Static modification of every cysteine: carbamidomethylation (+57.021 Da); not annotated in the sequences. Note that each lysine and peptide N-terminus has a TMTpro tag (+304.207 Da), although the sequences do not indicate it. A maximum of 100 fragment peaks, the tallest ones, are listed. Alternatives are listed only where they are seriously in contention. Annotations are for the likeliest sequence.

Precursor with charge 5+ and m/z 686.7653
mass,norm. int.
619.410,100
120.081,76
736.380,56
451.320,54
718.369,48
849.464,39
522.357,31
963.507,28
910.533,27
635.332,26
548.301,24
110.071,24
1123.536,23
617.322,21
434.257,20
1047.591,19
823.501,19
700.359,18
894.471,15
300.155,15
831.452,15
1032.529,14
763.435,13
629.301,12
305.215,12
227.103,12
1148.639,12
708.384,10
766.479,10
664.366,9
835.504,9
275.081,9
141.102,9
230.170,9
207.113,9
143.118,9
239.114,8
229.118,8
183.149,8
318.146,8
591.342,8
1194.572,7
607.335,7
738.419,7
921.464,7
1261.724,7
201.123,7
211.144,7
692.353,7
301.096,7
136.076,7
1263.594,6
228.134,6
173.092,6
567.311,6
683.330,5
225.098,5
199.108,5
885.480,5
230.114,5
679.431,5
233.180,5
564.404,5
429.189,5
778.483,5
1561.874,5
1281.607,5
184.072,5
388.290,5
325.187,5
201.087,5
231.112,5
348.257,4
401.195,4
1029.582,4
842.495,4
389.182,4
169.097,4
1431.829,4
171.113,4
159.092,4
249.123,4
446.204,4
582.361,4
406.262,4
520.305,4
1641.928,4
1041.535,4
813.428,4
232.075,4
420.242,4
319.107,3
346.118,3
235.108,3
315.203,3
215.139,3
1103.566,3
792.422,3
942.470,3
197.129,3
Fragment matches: y3 = 619.410 | F immonium = 120.081 | b4 = 736.380 | y1 = 451.320 | b4-H2O = 718.369 | b5 = 849.464 | y2 = 522.357 | b6 = 963.507 | y6 = 910.533 | b3 = 635.332 | b2 = 548.301 | H immonium = 110.071 | b7 = 1123.536 | b3-H2O = 617.322 | b1 = 434.257 | y7 = 1047.591 | y5 = 823.501 | internal-VEA = 300.155 | b5-H2O = 831.452 | cleaved tag = 305.215 | y8 = 1148.639 | a4 = 708.384 | y4 = 766.479 | internal-NC = 275.081 | internal-PA-CO = 141.102 | internal-SF-CO = 207.113 | internal-GI-CO = 143.118 | internal-TH = 239.114 | internal-VE = 229.118 | b8 = 1194.572 | a3 = 607.335 | y9 = 1261.724 | internal-VE-CO = 201.123 | internal-CAS-H2O = 301.096 | b9-H2O = 1263.594 | internal-LN = 228.134 | internal-TA = 173.092 | internal-HS = 225.098 | internal-TAG = 230.114 | internal-HSGF = 429.189 | b9 = 1281.607 | internal-EA = 201.087 | internal-FT-H2O = 231.112 | y7-H2O = 1029.582 | internal-SGFP = 389.182 | internal-PA = 169.097 | y11 = 1431.829 | internal-GI = 171.113 | internal-FT = 249.123 | a1 = 406.262 | a2 = 520.305 | y13-H2O = 1641.928 | internal-CA = 232.075 | internal-CAS = 319.107 | internal-NCA = 346.118 | internal-SF = 235.108 | internal-TL = 215.139 | internal-TL-H2O = 197.129
ID: ENSTLNCASFTAGIVEAVLTHSGFPAK (confidence 99%)
Modifications: only the fixed ones
Mass error: +0.2 ppm
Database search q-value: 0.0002
Protein: Trafficking protein particle complex subunit 5 (Trappc5, B0BNE3)
Location: 247-273
Taxon: Rattus norvegicus

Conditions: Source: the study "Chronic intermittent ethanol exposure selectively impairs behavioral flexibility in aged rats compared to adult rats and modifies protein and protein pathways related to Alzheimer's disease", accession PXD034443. The sample is from Rattus norvegicus. The proteins underwent trypsin digestion. The spectra were recorded on Q Exactive HF.